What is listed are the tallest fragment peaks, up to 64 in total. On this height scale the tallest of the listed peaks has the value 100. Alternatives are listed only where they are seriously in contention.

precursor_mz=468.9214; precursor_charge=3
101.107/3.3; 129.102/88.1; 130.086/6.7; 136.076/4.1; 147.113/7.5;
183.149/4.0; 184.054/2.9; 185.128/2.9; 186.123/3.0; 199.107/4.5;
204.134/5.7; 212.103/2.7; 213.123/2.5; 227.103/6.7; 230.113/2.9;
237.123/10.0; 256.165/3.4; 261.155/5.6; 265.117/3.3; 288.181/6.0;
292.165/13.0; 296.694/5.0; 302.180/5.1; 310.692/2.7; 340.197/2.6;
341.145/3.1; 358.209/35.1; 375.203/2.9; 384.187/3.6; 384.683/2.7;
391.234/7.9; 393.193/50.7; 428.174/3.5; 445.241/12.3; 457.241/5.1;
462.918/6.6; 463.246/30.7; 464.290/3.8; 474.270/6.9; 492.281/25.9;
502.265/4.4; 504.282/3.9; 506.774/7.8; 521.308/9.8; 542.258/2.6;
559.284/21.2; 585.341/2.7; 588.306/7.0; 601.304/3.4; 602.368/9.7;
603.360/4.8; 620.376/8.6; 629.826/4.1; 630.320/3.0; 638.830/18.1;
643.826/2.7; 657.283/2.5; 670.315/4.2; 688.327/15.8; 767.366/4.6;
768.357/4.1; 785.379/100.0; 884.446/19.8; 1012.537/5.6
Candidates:
1. KTYKVPENSPGGK | very high, 99%
Calculated mass: 1403.7409 Da
Share of listed intensity explained: 91%
Cleavages seen: 12 of 12
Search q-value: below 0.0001
Organism: Akkermansia muciniphila
Order not shown by the fragments: none
Annotated peaks: 785.379 y8+; 129.102 y1-H2O+; 393.193 y8++; 358.209 y4+; 463.246 prec-NH3+++; 492.281 internal TYKV; 559.284 y6+; 884.446 y9+; 638.830 y12++; 688.327 y7+; 292.165 internal YK; 445.241 y5+; 237.123 internal TY-CO; 521.308 b4+; 602.368 b5-H2O+; 620.376 b5+; 391.234 internal YKV; 506.774 y10++; 147.113 y1+; 588.306 y11++; 227.103 internal PE; 130.086 y1-NH3+; 462.918 prec-H2O+++; 204.134 y2+; 261.155 y3+; 1012.537 y10+; 302.180 b5-NH3++; 767.366 y8-H2O+; 199.107 internal PE-CO; 670.315 y7-H2O+; 629.826 b12++; 768.357 y8-NH3+; 136.076 Imm-Y; 504.282 b4-NH3+; 384.187 y8-H2O++; 428.174 internal PENS; 265.117 internal TY; 101.107 a1+; 341.145 internal PEN; 630.320 y12-NH3++; 186.123 y2-H2O+; 375.203 b3-H2O+; 310.692 b5++; 212.103 internal PGG; 384.683 y8-NH3++; 542.258 y6-NH3+; 340.197 y4-H2O+; 213.123 b2-NH3+

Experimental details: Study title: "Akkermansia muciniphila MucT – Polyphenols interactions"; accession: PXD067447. The sample material stems from Akkermansia muciniphila ATCC BAA-835. Conditions of this sample: strain: MucT (ATCC BAA-835); material: cells; medium: basal medium; treatment: vehicle control; time: 21 h. Cleavage enzyme: trypsin. Instrument: Orbitrap Exploris 480, HCD.